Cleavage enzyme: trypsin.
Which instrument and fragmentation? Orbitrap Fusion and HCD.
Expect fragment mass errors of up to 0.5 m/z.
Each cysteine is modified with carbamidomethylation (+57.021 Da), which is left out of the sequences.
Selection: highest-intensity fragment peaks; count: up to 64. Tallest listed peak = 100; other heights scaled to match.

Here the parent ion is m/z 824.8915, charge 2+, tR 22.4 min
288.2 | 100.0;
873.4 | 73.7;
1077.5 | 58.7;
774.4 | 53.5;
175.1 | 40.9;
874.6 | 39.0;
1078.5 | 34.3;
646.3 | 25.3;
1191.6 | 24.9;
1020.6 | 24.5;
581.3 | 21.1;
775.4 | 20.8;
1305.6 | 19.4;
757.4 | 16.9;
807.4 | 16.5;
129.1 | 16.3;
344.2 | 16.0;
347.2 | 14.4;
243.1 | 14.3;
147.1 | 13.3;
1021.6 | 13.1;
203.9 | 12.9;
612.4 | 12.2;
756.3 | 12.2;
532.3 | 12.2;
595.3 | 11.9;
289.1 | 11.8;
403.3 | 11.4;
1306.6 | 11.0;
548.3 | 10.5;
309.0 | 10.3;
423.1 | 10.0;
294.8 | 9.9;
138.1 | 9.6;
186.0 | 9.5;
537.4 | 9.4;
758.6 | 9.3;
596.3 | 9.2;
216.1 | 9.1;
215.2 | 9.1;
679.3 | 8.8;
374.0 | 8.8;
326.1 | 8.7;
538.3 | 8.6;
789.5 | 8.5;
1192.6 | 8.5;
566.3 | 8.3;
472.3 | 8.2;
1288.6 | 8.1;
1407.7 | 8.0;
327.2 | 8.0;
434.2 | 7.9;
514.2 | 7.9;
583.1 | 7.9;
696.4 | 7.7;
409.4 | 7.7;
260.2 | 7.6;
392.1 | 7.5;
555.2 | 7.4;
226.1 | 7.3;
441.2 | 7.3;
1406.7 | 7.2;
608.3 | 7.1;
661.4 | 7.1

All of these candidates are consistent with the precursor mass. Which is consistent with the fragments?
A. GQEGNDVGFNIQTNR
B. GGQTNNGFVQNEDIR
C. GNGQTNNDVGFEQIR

Choice B, GGQTNNGFVQNEDIR. Matches among the b and y ions: 4 for A, 15 for B and 6 for C.

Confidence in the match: 99%
Explained peaks: {"y1": 175.1, "y2": 288.2, "y3": 403.3, "y4": 532.3, "y5": 646.3, "y6": 774.4, "y7": 873.4, "y8": 1020.6, "y9": 1077.5, "y10": 1191.6, "y11": 1305.6, "y12": 1406.7, "b3": 243.1, "b4": 344.2, "y4-H2O": 514.2, "y6-H2O": 756.3, "y6-NH3": 757.4, "y11-NH3": 1288.6, "b3-NH3": 226.1, "b4-H2O": 326.1, "b5-NH3": 441.2, "b6-NH3": 555.2, "a3": 215.2, "y6-NH3 isotope": 758.6, "y6 isotope": 775.4, "y7 isotope": 874.6, "y8 isotope": 1021.6, "y9 isotope": 1078.5, "y10 isotope": 1192.6, "y11 isotope": 1306.6}